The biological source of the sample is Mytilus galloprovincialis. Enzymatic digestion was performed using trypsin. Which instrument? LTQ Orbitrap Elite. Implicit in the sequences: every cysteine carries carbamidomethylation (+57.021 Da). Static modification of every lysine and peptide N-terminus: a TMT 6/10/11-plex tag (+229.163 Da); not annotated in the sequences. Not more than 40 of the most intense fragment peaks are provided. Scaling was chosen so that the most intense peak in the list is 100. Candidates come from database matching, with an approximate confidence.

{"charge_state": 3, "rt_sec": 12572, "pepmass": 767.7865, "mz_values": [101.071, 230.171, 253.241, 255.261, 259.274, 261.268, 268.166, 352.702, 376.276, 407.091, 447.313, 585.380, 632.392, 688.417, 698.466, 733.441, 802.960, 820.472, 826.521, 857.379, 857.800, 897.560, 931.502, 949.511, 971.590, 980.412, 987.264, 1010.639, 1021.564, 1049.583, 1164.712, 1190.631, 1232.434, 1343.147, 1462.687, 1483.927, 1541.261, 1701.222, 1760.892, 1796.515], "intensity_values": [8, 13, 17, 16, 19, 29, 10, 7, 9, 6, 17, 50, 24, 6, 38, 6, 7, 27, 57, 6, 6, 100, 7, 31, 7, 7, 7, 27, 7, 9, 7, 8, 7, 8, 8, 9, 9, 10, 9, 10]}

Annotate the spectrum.
897.560 is b6, 826.521 is b5, 585.380 is b3, 698.466 is b4, 949.511 is y7, 820.472 is y6, 1010.639 is b7, 632.392 is y4, 447.313 is y2, 230.171 is whole tag, 376.276 is y1, 101.071 is imm. Q, 931.502 is y7-H2O, 1164.712 is b9-H2O, 733.441 is y5

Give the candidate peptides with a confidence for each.
LLELQAITAAVESTGQAK [99%]

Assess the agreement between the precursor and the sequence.
With a calculated m/z of 767.7858, the error comes to +0.9 ppm.

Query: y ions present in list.
y1, y2, y4, y5, y6 and y7.

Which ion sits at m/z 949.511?
Peak m/z 949.511 -> y7: the last 7 residues (ESTGQAK), charge 1+.